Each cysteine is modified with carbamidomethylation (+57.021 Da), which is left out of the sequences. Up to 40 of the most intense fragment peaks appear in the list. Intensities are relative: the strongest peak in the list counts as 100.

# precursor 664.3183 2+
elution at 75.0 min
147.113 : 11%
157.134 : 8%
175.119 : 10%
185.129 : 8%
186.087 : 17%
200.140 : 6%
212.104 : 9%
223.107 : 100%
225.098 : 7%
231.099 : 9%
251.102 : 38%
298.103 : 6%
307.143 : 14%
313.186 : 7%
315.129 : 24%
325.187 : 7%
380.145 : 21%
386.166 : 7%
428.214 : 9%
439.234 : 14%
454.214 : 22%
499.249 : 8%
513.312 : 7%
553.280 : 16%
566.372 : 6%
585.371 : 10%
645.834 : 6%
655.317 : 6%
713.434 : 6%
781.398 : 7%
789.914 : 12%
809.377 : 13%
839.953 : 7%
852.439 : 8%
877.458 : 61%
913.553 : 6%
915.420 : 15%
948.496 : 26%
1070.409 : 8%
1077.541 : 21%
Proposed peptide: SYEAPNIVFCK
Conf.: high
Chemical formula: C60H90N14O18S
Calculated mass: 1326.6278 Da
Share of listed intensity explained: 61%
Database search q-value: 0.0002
Order not fixed by the main ion series: S1-Y2, P5-I7
Peaks accounted for: 223.11: a2, 877.46: y7, 251.10: b2, 948.50: y8, 454.21: y3, 1077.54: y9, 380.15: b3, 553.28: y4, 307.14: y2, 439.23: y7++, 147.11: y1, 212.10: internal PN, 325.19: internal PNI, 655.32: parent-H2O++

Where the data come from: The sample was prepared from Cricetulus griseus. Sample details: strain: CHO-K1 (monoclonal antibody producing); material: cells; medium: SFM-II; treatment: 37 °C (no shift). The sample was digested using trypsin. Acquired on Orbitrap Eclipse with HCD.